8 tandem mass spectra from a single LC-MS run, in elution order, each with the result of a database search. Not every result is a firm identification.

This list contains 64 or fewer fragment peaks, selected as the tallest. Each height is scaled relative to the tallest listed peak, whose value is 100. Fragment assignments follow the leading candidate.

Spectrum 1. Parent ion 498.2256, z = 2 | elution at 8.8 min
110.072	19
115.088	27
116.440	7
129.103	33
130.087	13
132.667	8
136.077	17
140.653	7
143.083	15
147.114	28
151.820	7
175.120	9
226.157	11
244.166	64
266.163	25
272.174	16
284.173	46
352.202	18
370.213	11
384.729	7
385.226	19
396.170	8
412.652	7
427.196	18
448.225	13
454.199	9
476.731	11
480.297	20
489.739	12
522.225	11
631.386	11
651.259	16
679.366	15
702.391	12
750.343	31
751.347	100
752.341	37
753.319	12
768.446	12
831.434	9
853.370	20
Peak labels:
mz,ion
147.11,y1+
522.23,y4+
651.26,y5+
853.37,y7+
143.08,b2+
129.10,y1-H2O+
130.09,y1-NH3+
454.20,y8-NH3++
115.09,a2+
Top candidate: AATTEDMEK
Conf.: 80%
Alternative assignments: none

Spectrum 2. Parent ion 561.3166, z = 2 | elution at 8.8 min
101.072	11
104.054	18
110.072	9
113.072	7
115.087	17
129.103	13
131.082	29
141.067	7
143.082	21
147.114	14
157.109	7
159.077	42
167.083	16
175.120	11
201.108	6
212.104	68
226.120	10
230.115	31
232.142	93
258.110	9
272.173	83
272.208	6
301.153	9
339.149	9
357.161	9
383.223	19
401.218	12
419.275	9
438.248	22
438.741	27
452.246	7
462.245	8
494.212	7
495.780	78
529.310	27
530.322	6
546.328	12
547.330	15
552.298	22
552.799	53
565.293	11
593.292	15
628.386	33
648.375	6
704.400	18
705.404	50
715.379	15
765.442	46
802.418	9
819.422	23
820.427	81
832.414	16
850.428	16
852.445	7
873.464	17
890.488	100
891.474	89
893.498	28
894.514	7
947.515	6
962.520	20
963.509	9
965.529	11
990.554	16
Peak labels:
mz,ion
175.12,y1+
232.14,y2+
715.38,y7+
852.45,y8+
965.53,y9+
890.49,b8+
947.52,b9+
157.11,y1-H2O+
301.15,y6-NH3++
873.46,b8-NH3+
552.80,prec-NH3++
110.07,H immonium
Top candidate: RIHPTVADGR
Conf.: 80%
Alternative assignments: none
Further peaks fit a co-eluting peptide: ASAADGTGATAVK/2 at m/z 560.29, with y1+ 147.11, b2+ 159.08, b3+ 230.12, y6+ 546.33, y8+ 704.40, y9+ 819.42

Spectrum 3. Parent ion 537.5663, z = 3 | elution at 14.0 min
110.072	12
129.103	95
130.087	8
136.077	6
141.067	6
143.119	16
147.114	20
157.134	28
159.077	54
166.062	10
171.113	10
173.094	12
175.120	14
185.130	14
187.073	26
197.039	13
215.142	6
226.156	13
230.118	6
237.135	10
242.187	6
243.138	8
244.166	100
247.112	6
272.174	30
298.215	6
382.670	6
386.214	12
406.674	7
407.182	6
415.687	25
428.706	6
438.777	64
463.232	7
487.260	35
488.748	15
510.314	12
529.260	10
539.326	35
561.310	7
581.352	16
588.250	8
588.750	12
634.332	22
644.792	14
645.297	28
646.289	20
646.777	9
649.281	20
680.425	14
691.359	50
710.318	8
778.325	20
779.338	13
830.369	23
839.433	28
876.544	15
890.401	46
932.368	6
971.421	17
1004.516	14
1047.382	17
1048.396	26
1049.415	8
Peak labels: -
Top candidate: no reliable match

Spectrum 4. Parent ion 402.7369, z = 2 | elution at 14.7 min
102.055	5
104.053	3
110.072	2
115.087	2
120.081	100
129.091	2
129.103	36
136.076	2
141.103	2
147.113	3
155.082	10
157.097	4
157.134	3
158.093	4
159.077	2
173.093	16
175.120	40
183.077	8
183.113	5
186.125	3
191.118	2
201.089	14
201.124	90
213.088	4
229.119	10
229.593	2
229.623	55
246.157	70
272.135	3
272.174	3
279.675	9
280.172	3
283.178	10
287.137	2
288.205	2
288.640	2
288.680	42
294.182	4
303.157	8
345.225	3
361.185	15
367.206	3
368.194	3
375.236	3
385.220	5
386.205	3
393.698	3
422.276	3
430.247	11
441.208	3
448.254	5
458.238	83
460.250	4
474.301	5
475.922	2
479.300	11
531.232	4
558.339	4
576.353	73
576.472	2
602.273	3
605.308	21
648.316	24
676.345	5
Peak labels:
mz,ion
147.11,y1+
294.18,y2+
422.28,y3+
479.30,y4+
576.35,y5+
288.68,y5++
345.23,y6++
229.12,b2+
129.10,y1-H2O+
201.12,a2+
283.18,PGK internal
430.25,PGKF internal
120.08,F immonium
Top candidate: DLPGKFK
Conf.: 85%
Alternative assignments: none
Calculated monoisotopic mass: 803.4541 Da
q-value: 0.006
Further peaks fit a co-eluting peptide: EAFPDAR/2 at m/z 403.20, with y1+ 175.12, b2+ 201.09, y2+ 246.16, y3+ 361.19, y4+ 458.24, y5+ 605.31, y6+ 676.35

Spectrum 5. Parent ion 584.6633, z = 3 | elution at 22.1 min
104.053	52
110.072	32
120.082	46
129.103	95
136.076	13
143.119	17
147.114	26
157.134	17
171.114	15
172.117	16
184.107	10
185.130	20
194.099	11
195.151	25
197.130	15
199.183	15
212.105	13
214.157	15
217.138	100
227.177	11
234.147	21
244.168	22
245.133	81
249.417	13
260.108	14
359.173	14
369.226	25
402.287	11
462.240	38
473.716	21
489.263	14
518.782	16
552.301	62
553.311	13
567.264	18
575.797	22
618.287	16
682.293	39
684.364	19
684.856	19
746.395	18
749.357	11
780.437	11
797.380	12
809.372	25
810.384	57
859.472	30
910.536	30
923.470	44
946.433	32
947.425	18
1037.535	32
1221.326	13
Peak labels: -
Top candidate: no reliable match

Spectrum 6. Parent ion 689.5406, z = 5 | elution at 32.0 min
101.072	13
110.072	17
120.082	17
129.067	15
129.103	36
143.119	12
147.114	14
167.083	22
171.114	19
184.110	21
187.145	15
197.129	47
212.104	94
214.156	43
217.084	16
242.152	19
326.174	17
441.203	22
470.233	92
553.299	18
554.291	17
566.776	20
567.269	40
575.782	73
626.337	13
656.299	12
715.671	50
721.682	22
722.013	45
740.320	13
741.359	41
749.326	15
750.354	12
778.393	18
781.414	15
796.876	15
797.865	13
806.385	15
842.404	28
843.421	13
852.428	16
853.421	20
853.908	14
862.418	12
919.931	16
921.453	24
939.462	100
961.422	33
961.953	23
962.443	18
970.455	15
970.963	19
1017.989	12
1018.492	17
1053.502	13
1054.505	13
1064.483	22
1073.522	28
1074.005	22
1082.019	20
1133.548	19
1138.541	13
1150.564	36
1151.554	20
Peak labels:
mz,ion
147.11,y1+
626.34,y5+
741.36,y6+
842.40,y7+
939.46,y8+
470.23,y8++
1053.50,y9+
1150.56,y10+
575.78,y10++
242.15,b2+
129.10,y1-H2O+
921.45,y8-H2O+
1133.55,y10-NH3+
566.78,y10-H2O++
567.27,y10-NH3++
326.17,b3-NH3+
441.20,b4-NH3+
553.30,b5-H2O+
554.29,b5-NH3+
781.41,b7-H2O+
778.39,b14-H2O++
1082.02,b19-H2O++
101.07,a1+
214.16,a2+
129.07,AG internal
184.11,PN-CO internal
212.10,PN internal
217.08,TD internal
656.30,PTDENV internal
110.07,H immonium
1054.51,y9+ iso1
Top candidate: QITDLLDAAGM(ox)KYHVYDETIPNPTDENVHK
Conf.: 90%
Alternative assignments: none
Calculated monoisotopic mass: 3442.6351 Da
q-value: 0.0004

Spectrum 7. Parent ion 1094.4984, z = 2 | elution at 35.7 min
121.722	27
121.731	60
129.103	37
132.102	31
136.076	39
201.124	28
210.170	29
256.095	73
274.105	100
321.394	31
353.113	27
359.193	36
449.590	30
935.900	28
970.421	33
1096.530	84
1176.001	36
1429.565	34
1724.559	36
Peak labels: -
Top candidate: no reliable match

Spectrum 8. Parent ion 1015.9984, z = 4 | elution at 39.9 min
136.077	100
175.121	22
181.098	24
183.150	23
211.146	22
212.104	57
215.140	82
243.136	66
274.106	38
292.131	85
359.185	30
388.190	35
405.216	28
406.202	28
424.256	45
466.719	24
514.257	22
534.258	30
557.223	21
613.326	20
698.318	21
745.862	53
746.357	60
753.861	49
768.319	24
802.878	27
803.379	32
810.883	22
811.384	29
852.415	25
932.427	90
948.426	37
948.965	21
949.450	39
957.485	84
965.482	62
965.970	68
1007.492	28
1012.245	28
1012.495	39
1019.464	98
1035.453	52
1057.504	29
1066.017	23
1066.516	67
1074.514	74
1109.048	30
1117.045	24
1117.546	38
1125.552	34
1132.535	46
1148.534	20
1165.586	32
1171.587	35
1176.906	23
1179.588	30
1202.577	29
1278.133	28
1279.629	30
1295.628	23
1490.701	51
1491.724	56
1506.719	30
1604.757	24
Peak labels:
mz,ion
175.12,y1+
698.32,y5+
932.43,y7+
466.72,y7++
1019.46,y8+
1132.54,y9+
1279.63,y10+
1490.70,y12+
745.86,y12++
1604.76,y13+
802.88,y13++
852.42,y14++
957.49,y16++
1109.05,y19++
1165.59,y20++
243.14,b2+
406.20,b3+
534.26,b4+
1074.51,b18++
1179.59,b20++
948.97,y16-NH3++
388.19,b3-H2O+
1066.02,b18-NH3++
215.14,a2+
183.15,PI-CO internal
211.15,PI internal
212.10,NP internal
292.13,YQ internal
405.22,IYQ internal
424.26,PIVN internal
136.08,Y immonium
746.36,y12++ iso1
803.38,y13++ iso1
Top candidate: EIYQPW(ox)HTFKDNVGISTDPIVNPNFISPHNFMMR
Conf.: 55%
Alternative assignments: EIYQPWH(ox)TFKDNVGISTDPIVNPNFISPHNFMMR - 15%; EIYQP(ox)WHTFKDNVGISTDPIVNPNFISPHNFMMR - 10%; EIYQPWHTFKDNVGISTDP(ox)IVNPNFISPHNFMMR - 5%
The peaks do not settle the modification site.

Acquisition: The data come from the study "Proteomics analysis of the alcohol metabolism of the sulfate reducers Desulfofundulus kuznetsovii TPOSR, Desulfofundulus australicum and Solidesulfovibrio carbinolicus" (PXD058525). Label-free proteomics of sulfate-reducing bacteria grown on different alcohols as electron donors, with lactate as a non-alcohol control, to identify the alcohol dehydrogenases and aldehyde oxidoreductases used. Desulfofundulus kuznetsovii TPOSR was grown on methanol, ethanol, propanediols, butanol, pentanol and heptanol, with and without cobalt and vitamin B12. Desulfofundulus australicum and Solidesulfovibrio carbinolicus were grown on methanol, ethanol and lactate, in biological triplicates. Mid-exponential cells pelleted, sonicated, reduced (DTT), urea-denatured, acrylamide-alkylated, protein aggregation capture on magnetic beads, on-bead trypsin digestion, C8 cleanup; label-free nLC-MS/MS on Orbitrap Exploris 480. Digestion: trypsin. Fragmentation by HCD; spectra measured on Orbitrap Exploris 480.